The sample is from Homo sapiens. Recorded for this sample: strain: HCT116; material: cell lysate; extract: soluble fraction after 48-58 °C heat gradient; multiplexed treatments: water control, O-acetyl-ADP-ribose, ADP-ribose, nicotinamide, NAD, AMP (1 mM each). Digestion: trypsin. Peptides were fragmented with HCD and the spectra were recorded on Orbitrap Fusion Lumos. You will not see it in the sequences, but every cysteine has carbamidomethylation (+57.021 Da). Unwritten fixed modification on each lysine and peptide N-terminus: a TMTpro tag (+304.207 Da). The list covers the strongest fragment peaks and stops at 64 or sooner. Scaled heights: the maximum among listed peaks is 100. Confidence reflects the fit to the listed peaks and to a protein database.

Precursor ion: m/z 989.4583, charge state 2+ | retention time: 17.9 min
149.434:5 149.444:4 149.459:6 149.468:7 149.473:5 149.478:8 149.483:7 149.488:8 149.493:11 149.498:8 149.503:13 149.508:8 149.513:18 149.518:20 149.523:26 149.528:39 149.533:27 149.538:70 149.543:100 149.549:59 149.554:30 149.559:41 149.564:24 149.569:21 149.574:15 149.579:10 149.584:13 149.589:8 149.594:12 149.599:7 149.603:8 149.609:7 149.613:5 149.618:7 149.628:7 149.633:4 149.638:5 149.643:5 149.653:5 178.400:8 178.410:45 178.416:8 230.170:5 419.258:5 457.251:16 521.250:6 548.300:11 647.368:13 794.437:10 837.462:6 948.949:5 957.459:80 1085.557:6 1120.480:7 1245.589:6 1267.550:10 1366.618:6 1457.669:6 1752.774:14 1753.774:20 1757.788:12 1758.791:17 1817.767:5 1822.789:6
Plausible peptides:
* NEVFYQCPDQM[+15.9949]AR [0.90]
Modified residues: oxidation on M11 | Chemical formula: C78[13C]7H129N21[15N]2O27S2 | Precursor error: -1.3 ppm | Intensity explained: 18% | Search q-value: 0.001
Fragment ions: 957.459: precursor-CH4SO 2+; 457.251: y4-CH4SO; 647.368: b3; 548.300: b2; 794.437: b4; 1267.550: y10-CH4SO; 1120.480: y9-CH4SO; 1457.669: b9; 521.250: y4; 1085.557: b6; 1245.589: b7; 1366.618: y11-CH4SO; 419.258: b1